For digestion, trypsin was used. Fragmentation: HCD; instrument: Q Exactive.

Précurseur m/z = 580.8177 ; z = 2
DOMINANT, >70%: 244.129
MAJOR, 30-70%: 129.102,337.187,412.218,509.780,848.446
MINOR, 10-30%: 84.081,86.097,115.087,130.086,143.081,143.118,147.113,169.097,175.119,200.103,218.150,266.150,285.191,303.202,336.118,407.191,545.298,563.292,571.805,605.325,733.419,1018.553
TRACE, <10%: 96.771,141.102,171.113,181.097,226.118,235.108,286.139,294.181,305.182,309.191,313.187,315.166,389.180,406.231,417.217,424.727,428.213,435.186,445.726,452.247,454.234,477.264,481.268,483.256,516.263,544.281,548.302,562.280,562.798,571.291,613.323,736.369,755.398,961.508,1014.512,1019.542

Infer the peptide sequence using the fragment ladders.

Precursor m/z 580.8177 at 2+ works out to 1159.621 Da neutral mass.

y ions: C-terminus first, starting mass water plus a proton (19.018):
y1 147.113: +128.095 = K
y2 218.150: +71.037 = A
y3 305.182: +87.032 = S
y4 406.231: +101.049 = T
y5 477.264: +71.033 = A
y6 548.302: +71.038 = A
y7 605.325: +57.023 = G
y8 733.419: +128.094 = K
y9 848.446: +115.027 = D
y11 1018.553: +170.107 = a gap that could be A + V, or G + L/I
From the end of the y ladder to the whole peptide (MH+): 142.08 = tentatively A + A

b series, N-terminal residue first, counted from a proton (1.007):
b2 143.081: +142.074 = tentatively A + A
b3 200.103: +57.022 = G
b4 313.187: +113.084 = L/I
b5 428.213: +115.026 = D
b7 613.323: +185.110 = a gap that could be G + K
b9 755.398: +142.075 = tentatively A + A
b? 1014.512: +259.114 = a gap that could be C(+57.02) + V, or M + Q
MH+ - H2O - last b ion: 128.11 = K

These steps get as far as [gap 142.074]GLDKGAATSAK, leaving the gaps open. L stands for leucine or isoleucine, which have the same mass.

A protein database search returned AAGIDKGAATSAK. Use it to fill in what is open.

142.074 Da is AA, whose residues add up to 142.074.
Calculated mass 1159.620 Da; observed 1159.621 Da.

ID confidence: 99%
Interpreted peaks: int(DK) 244.129, y11++ 509.780, y1-H2O 129.102, y9 848.446, y1 147.113, y7 605.325, b3 200.103, y12++ 545.298, a4 285.191, immonium L/I 86.097, y8 733.419, b2 143.081, immonium K-NH3 84.081, a2 115.087, y1-NH3 130.086, int(GI-CO) 143.118, y11 1018.553, y2 218.150, y3 305.182, y9++ 424.727, y10++ 481.268, y4 406.231, y5 477.264, b5 428.213, int(GI) 171.113, b12 1014.512, int(GID) 286.139, b7 613.323, b4 313.187, b9 755.398, y6 548.302